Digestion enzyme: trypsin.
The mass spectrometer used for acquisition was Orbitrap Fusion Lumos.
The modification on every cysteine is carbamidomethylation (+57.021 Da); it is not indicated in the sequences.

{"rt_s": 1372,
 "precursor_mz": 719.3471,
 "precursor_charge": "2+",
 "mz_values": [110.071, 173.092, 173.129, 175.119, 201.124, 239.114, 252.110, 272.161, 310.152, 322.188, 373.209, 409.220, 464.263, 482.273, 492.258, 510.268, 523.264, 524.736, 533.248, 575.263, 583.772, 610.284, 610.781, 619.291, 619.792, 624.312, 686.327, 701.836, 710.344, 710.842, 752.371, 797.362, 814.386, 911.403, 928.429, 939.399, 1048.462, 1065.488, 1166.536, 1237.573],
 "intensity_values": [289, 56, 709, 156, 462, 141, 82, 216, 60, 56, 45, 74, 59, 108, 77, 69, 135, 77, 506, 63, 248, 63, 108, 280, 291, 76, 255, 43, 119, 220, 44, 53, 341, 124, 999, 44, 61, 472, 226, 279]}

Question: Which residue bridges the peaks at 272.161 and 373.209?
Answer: Gap 101.048: threonine (T), residue mass 101.048.

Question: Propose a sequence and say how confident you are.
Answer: SIATHNQYNSFR (confidence 99%)

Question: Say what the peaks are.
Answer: y7 (928.429), a2 (173.129), y8^2 (533.248), y8 (1065.488), b2 (201.124), y6 (814.386), y10^2+i (619.792), imm H (110.071), y10^2 (619.291), y10 (1237.573), y5 (686.327), y9^2 (583.772), y9 (1166.536), p-NH3^2 (710.842), b3 (272.161), y1 (175.119), int. TH (239.114), y4 (523.264), y7-NH3 (911.403), p-H2O^2 (710.344), a5 (482.273), y10-NH3^2 (610.781), int. HN (252.110), b5-H2O (492.258), y8-NH3^2 (524.736), b6 (624.312), y3 (409.220), b5 (510.268), y9-NH3^2 (575.263), y10-H2O^2 (610.284), y8-NH3 (1048.462), int. ATH (310.152), int. AT (173.092), y2 (322.188), y6-NH3 (797.362), b4 (373.209), b7 (752.371)

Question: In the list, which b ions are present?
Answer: b2, b3, b4, b5, b6 and b7.

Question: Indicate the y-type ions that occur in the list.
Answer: y1, y2, y3, y4, y5, y6, y7, y8, y9 and y10.